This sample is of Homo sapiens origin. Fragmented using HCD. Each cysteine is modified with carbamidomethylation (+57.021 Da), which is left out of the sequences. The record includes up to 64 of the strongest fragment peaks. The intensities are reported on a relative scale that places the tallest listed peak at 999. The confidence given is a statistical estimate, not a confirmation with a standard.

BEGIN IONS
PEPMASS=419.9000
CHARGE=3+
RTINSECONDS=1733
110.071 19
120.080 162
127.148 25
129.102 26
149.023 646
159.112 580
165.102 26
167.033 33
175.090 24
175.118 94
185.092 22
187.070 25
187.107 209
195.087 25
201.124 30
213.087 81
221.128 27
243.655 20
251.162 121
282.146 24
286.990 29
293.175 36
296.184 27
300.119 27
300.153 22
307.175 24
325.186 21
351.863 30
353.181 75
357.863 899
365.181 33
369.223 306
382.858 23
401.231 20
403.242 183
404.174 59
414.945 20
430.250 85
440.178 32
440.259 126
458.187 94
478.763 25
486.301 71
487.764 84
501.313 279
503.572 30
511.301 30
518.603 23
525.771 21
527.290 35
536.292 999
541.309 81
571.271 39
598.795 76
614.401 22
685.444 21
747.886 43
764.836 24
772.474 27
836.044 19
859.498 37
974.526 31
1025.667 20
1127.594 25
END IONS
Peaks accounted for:
y1+ +R	175.118
y4+ +PTK	501.313
y4++	251.162
y5+ +L	614.401
y6+ +A	685.444
y7+ +S	772.474
y8+ +S	859.498
y8++	430.250
y9+ +D	974.526
y9++	487.764
y10++ +P	536.292
y10+++	357.863
b2+ +SV	187.107
y9-H2O++	478.763
y10-H2O++	527.290
a2+	159.112
internal PD-CO	185.092
internal PD	213.087
internal PDS	300.119
internal PDSSA	458.187
internal PDSSAL	571.271
Sequence: SVPDSSALPTKR
ID confidence: 90%
Calculated monoisotopic mass: 1256.6725 Da
Mass error: +4.5 ppm
Bonds covered: 8 of 11
Species: Homo sapiens